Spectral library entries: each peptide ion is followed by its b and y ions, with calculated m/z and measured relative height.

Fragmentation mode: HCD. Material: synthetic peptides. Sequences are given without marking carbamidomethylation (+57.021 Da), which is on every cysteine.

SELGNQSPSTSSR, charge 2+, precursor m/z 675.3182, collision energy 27
<pre>
175.12|4 y1
217.08|50 b2
262.15|5 y2
330.17|14 b3
349.18|11 y3
387.19|7 b4
450.23|5 y4
482.23|6 y9^2
501.23|12 b5
510.74|4 y10^2
537.26|5 y5
567.28|53 y11^2
629.29|15 b6
631.80|2 y12^2
634.32|100 y6
716.32|11 b7
721.35|95 y7
849.41|33 y8
963.45|20 y9
1020.47|56 y10
1133.55|11 y11
</pre>

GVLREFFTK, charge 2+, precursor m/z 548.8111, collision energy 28
<pre>
147.11|67 y1
157.10|8 b2
248.16|67 y2
270.18|2 b3
351.70|3 b6^2
395.23|16 y3
425.23|2 b7^2
426.28|9 b4
470.77|10 y7^2
475.76|10 b8^2
520.30|4 y8^2
542.30|12 y4
555.32|19 b5
671.34|5 y5
702.39|39 b6
827.44|6 y6
849.46|100 b7
940.53|13 y7
950.51|66 b8
</pre>

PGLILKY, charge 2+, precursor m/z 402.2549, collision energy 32
<pre>
155.08|54 b2
182.08|29 y1
268.17|100 b3
310.18|40 y2
381.25|48 b4
423.26|13 y3
494.33|7 b5
536.34|5 y4
649.43|2 y5
706.45|10 y6
</pre>

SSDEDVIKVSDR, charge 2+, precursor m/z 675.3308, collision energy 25
<pre>
175.07|5 b2
175.12|75 y1
290.10|7 b3
377.18|61 y3
419.14|11 b4
466.26|26 y8^2
476.25|68 y4
530.79|61 y9^2
534.17|50 b5
588.30|58 y10^2
604.34|96 y5
631.81|11 y11^2
633.24|48 b6
717.43|100 y6
746.32|26 b7
816.49|40 y7
931.52|48 y8
973.48|34 b9
1060.56|8 y9
1175.54|67 b11
</pre>

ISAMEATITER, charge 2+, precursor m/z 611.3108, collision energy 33
<pre>
175.12|34 y1
201.12|23 b2
272.16|18 b3
304.16|4 y2
405.21|13 y3
518.29|19 y4
619.34|46 y5
690.38|81 y6
819.42|100 y7
950.46|68 y8
1021.50|69 y9
1108.53|77 y10
</pre>

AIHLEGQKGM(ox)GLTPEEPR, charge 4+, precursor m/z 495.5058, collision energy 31
<pre>
175.12|5 y1
185.13|4 b2
272.17|47 y2
314.16|66 y5^2
322.19|21 b3
361.19|2 b10^3
364.68|5 y6^2
380.19|6 b11^3
401.21|16 y3
435.27|7 b4
451.57|11 b13^3
530.26|30 y4
541.28|3 b10^2
553.28|3 y15^3
564.31|10 b5
569.79|35 b11^2
621.34|3 b6
626.33|7 b12^2
627.31|100 y5
676.85|3 b13^2
728.36|12 y6
749.39|10 b7
</pre>

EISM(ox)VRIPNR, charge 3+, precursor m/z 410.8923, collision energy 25
<pre>
175.12|2 y1
193.61|1 y3^2
328.20|9 y5^2
377.74|20 y6^2
386.21|14 y3
451.26|13 y7^2
494.77|100 y8^2
499.30|2 y4
551.31|3 y9^2
</pre>

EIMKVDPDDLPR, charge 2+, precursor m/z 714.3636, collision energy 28
<pre>
175.12|4 y1
243.13|23 b2
272.17|7 y2
374.17|8 b3
385.26|33 y3
500.28|17 y4
502.27|4 b4
527.78|23 y9^2
593.30|36 y10^2
601.34|20 b5
615.31|2 y5
649.84|5 y11^2
712.36|100 y6
716.36|19 b6
827.39|50 y7
926.46|57 y8
928.44|2 b8
1043.47|6 b9
1054.55|18 y9
1156.56|2 b10
1185.59|12 y10
</pre>

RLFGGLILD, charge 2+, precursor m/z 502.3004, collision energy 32
<pre>
134.04|5 y1
247.13|29 y2
531.30|10 b5
644.39|67 b6
757.47|100 b7
870.56|5 b8
</pre>

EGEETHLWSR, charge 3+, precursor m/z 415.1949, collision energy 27
<pre>
175.12|12 y1
187.07|13 b2
262.15|41 y2
281.16|6 y4^2
316.11|1 b3
349.69|76 y5^2
400.21|100 y6^2
448.23|95 y3
464.74|52 y7^2
529.26|20 y8^2
557.77|35 y9^2
561.31|83 y4
698.37|13 y5
799.42|4 y6
928.46|2 y7
</pre>

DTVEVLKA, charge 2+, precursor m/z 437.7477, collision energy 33
<pre>
217.08|49 b2
218.15|100 y2
316.15|7 b3
329.71|1 y6^2
331.23|44 y3
430.30|30 y4
445.19|13 b4
544.26|2 b5
559.34|53 y5
658.41|26 y6
</pre>

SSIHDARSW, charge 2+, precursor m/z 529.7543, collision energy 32
<pre>
175.07|6 b2
205.10|3 y1
292.13|3 y2
384.19|3 b7^2
386.18|100 y6^2
425.21|7 b4
427.71|3 b8^2
442.72|19 y7^2
486.24|9 y8^2
519.27|36 y4
540.24|5 b5
634.29|62 y5
767.38|2 b7
771.35|58 y6
884.44|8 y7
971.47|1 y8
</pre>